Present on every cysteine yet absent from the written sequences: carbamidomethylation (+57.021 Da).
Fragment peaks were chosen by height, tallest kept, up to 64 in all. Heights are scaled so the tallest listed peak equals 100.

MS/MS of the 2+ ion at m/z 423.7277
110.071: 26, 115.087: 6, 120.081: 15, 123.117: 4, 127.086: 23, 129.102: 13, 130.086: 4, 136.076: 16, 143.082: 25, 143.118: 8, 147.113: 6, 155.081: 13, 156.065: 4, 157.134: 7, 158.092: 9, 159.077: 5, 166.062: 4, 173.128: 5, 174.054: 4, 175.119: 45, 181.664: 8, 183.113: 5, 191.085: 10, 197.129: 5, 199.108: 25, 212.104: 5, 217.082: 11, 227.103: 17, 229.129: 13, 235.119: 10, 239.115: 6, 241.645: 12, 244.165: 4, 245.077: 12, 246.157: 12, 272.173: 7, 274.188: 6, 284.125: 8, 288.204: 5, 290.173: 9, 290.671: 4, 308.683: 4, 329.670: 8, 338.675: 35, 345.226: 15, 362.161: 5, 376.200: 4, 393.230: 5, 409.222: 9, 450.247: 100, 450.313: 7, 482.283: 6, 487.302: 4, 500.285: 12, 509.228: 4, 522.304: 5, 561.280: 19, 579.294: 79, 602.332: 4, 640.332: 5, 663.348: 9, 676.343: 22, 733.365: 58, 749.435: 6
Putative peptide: LGPEGFAR (near certain)
Mods: none
Molecular formula: C38H59N11O11
Calculated mass: 845.4396 Da
Precursor error: +1.5 ppm
Bond coverage: 7 of 7
From protein: Pyruvate carboxylase (pca, I6YEU0)
Taxon: Mycobacterium tuberculosis
Observed mass: 845.441 Da
Peak annotations: 175.12 [y1 +R], 246.16 [y2 +A], 393.23 [y3 +F], 450.25 [y4 +G], 579.29 [y5 +E], 676.34 [y6 +P], 338.68 [y6 2+], 733.37 [y7 +G], 158.09 [y1-NH3], 229.13 [y2-NH3], 376.20 [y3-NH3], 561.28 [y5-H2O], 329.67 [y6-H2O 2+], 143.12 [a2], 127.09 [int GP-CO], 155.08 [int GP], 199.11 [int PE-CO], 227.10 [int PE], 284.13 [int GPE], 120.08 [immonium F]

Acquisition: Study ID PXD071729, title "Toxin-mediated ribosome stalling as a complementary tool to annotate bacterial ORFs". Sample: Mycobacterium tuberculosis H37Rv. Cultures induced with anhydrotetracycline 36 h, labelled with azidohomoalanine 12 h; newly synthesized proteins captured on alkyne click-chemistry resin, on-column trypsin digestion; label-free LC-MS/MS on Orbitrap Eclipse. Proteolysis: trypsin. MS instrument: Orbitrap Eclipse.